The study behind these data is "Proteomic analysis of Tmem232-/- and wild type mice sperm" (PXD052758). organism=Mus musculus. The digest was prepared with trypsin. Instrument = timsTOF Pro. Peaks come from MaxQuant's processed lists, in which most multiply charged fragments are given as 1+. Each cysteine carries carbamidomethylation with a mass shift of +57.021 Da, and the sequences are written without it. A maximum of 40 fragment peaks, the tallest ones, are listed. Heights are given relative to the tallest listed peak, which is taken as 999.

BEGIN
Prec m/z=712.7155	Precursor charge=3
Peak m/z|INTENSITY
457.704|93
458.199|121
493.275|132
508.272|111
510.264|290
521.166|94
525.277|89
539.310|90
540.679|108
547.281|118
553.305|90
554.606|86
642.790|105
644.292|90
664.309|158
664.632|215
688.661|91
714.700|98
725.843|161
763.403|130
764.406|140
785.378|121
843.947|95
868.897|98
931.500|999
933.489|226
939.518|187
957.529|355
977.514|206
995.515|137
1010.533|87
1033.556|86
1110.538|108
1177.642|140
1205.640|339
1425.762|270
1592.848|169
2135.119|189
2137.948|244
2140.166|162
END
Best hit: VLGHHLGKDFTPAAQAAFQK
Probability correct: 90%
Molecular formula: C98H150N28O26
Monoisotopic mass: 2135.1276 Da
Mass error: -1.4 ppm
Intensity explained: 47%
Bonds covered: 6 of 19
Precursor neutral mass: 2135.125 Da
Peptide ends: one end was not made by the enzyme
Peak annotations: {"493.275": "y4", "508.272": "y10-17^2", "510.264": "internal-PAAQAA", "547.281": "y5-17", "763.403": "y7", "931.500": "y9", "939.518": "b9-18", "957.529": "b9", "995.515": "b19^2", "1010.533": "y19-17^2", "1177.642": "a11", "1205.640": "b11", "1592.848": "y15"}